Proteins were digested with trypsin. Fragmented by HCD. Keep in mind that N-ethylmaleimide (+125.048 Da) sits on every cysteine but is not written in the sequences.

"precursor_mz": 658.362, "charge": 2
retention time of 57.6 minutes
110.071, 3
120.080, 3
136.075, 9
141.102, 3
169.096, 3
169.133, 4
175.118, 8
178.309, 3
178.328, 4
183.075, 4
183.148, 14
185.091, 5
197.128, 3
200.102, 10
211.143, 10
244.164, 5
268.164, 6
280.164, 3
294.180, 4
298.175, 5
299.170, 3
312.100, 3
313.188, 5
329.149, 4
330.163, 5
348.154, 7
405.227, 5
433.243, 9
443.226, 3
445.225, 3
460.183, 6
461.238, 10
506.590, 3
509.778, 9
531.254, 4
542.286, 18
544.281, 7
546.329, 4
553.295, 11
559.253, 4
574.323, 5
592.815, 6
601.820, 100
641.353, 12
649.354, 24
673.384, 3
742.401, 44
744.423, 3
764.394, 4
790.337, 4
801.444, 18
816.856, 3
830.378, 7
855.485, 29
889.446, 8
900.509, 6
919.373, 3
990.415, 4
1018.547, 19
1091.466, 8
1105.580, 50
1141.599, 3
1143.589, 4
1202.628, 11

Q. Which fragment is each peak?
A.
- 175.118: y1 +R
- 405.227: y3 +MV
- 542.286: y4 +H
- 641.353: y5 +V
- 742.401: y6 +T
- 855.485: y7 +L
- 1018.547: y8 +Y
- 509.778: y8^2
- 1105.580: y9 +S
- 553.295: y9^2
- 1202.628: y10 +P
- 601.820: y10^2
- 211.143: b2 +LP
- 298.175: b3 +S
- 461.238: b4 +Y
- 574.323: b5 +L
- 1141.599: b10
- 592.815: y10-18^2
- 280.164: b3-18
- 443.226: b4-18
- 183.148: a2
- 433.243: a4
- 546.329: a5
- 649.354: prec-18^2
- 185.091: internal PS
- 348.154: internal PSY
- 110.071: immonium H
- 136.075: immonium Y

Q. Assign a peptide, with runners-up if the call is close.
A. LPSYLTVHMVR
Probability: 99%
Other candidates: none

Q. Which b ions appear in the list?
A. b2, b3, b4, b5 and b10.

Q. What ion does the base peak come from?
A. m/z 601.820 corresponds to y10^2, i.e. the last 10 residues (PSYLTVHMVR), charge 2+.